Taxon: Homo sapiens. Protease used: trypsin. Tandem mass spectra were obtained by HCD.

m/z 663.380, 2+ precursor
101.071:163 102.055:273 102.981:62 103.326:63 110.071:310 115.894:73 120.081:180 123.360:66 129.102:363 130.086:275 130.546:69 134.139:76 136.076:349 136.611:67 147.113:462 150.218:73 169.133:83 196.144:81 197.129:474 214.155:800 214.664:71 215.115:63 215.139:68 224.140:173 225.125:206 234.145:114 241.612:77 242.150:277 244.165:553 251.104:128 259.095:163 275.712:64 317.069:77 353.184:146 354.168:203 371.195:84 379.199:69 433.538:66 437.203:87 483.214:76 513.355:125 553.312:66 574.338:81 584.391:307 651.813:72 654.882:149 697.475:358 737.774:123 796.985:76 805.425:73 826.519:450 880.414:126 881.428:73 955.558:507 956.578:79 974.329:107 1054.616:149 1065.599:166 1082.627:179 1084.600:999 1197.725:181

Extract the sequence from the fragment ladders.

Precursor: m/z 663.380; charge: 2+; neutral mass: 1324.745 Da.

y ions, from the C-terminus, starting at water plus a proton (19.018):
y1 147.113: +128.095 = K
y2 244.165: +97.052 = P
y4 513.355: +269.190 = a gap that may be L/I + R (this step gives no order)
y5 584.391: +71.036 = A
y6 697.475: +113.084 = L/I
y7 826.519: +129.044 = E
y8 955.558: +129.039 = E
y9 1084.600: +129.042 = E
Delta (MH+ - last y): 241.15 = a gap that may be L/I + Q (this step gives no order)

b ions in order from the N-terminus, measured from a proton (1.007):
b2 242.150: +241.143 = a gap that may be L/I + Q (this step gives no order)
b3 371.195: +129.045 = E

Partial sequence: <gap 241.143>EEELA<gap 269.190>PK. Each L may be isoleucine.

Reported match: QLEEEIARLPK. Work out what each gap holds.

QL accounts for the 241.143 gap (calc. 241.143).
RL accounts for the 269.190 gap (calc. 269.185).
The whole peptide comes to 1324.735 Da, against 1324.745 measured.

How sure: very likely
Peaks accounted for: [(101.071, "a1"), (102.055, "imm(E)"), (129.102, "y1-H2O"), (130.086, "y1-NH3"), (147.113, "y1"), (214.155, "a2"), (224.140, "b2-H2O"), (225.125, "b2-NH3"), (242.150, "b2"), (244.165, "y2"), (259.095, "internal EE"), (353.184, "b3-H2O"), (354.168, "b3-NH3"), (371.195, "b3"), (483.214, "b4-NH3"), (513.355, "y4"), (584.391, "y5"), (697.475, "y6"), (826.519, "y7"), (955.558, "y8"), (1084.600, "y9")]